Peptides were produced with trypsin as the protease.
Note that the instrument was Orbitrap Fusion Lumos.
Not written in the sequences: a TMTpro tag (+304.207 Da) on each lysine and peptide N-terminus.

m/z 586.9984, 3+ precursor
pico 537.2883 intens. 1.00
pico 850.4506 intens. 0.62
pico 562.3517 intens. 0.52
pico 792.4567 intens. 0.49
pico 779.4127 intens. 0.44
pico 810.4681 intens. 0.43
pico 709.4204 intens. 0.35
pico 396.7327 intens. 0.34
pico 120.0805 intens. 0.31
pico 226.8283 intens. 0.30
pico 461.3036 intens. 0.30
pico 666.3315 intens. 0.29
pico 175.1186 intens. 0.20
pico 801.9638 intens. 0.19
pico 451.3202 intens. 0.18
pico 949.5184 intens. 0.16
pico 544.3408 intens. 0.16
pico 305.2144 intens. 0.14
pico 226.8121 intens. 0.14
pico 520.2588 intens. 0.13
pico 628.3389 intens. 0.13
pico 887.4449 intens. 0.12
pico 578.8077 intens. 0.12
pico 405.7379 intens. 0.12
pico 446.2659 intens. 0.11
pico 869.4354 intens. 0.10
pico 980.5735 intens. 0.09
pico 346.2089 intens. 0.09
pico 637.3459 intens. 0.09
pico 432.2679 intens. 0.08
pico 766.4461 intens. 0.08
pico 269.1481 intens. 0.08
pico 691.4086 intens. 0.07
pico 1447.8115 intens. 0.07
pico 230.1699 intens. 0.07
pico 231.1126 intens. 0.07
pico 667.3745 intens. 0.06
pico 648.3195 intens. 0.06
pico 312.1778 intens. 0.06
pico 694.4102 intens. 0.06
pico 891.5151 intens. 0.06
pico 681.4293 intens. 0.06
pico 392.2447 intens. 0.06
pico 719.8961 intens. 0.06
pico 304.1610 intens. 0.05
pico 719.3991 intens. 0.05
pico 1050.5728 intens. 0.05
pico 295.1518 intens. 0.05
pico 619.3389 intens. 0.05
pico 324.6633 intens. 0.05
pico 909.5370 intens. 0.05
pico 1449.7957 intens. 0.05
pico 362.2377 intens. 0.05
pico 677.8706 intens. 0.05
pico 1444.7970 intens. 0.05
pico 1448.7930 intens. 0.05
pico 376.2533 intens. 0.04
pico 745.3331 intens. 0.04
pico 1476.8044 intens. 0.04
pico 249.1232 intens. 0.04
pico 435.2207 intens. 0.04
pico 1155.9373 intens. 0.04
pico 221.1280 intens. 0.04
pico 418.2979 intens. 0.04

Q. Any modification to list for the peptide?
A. No modifications to list.

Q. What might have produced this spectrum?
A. {"GVTFTVAIEPQHR": "very strong, 99%"}

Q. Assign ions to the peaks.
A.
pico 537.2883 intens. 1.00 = y_4
pico 850.4506 intens. 0.62 = y_7
pico 562.3517 intens. 0.52 = b_3
pico 792.4567 intens. 0.49 = b_5-H2O
pico 779.4127 intens. 0.44 = y_6
pico 810.4681 intens. 0.43 = b_5
pico 709.4204 intens. 0.35 = b_4
pico 396.7327 intens. 0.34 = none
pico 120.0805 intens. 0.31 = Imm-F
pico 226.8283 intens. 0.30 = none
pico 461.3036 intens. 0.30 = b_2
pico 666.3315 intens. 0.29 = y_5
pico 175.1186 intens. 0.20 = y_1
pico 801.9638 intens. 0.19 = none
pico 451.3202 intens. 0.18 = none
pico 949.5184 intens. 0.16 = y_8
pico 544.3408 intens. 0.16 = b_3-H2O
pico 305.2144 intens. 0.14 = intact tag
pico 226.8121 intens. 0.14 = none
pico 520.2588 intens. 0.13 = y_4-NH3
pico 628.3389 intens. 0.13 = none
pico 887.4449 intens. 0.12 = none
pico 578.8077 intens. 0.12 = none
pico 405.7379 intens. 0.12 = none
pico 446.2659 intens. 0.11 = none
pico 869.4354 intens. 0.10 = none
pico 980.5735 intens. 0.09 = b_7
pico 346.2089 intens. 0.09 = none
pico 637.3459 intens. 0.09 = none
pico 432.2679 intens. 0.08 = none
pico 766.4461 intens. 0.08 = none
pico 269.1481 intens. 0.08 = y_4^2
pico 691.4086 intens. 0.07 = b_4-H2O
pico 1447.8115 intens. 0.07 = b_11
pico 230.1699 intens. 0.07 = none
pico 231.1126 intens. 0.07 = internal TF-H2O
pico 667.3745 intens. 0.06 = none
pico 648.3195 intens. 0.06 = y_5-H2O
pico 312.1778 intens. 0.06 = y_2
pico 694.4102 intens. 0.06 = none
pico 891.5151 intens. 0.06 = none
pico 681.4293 intens. 0.06 = a_4
pico 392.2447 intens. 0.06 = none
pico 719.8961 intens. 0.06 = none
pico 304.1610 intens. 0.05 = none
pico 719.3991 intens. 0.05 = none
pico 1050.5728 intens. 0.05 = y_9
pico 295.1518 intens. 0.05 = y_2-NH3
pico 619.3389 intens. 0.05 = none
pico 324.6633 intens. 0.05 = y_5-H2O^2
pico 909.5370 intens. 0.05 = b_6
pico 1449.7957 intens. 0.05 = none
pico 362.2377 intens. 0.05 = b_1
pico 677.8706 intens. 0.05 = none
pico 1444.7970 intens. 0.05 = none
pico 1448.7930 intens. 0.05 = none
pico 376.2533 intens. 0.04 = none
pico 745.3331 intens. 0.04 = none
pico 1476.8044 intens. 0.04 = none
pico 249.1232 intens. 0.04 = internal TF
pico 435.2207 intens. 0.04 = none
pico 1155.9373 intens. 0.04 = none
pico 221.1280 intens. 0.04 = internal TF-CO
pico 418.2979 intens. 0.04 = none

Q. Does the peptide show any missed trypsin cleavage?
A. There are none.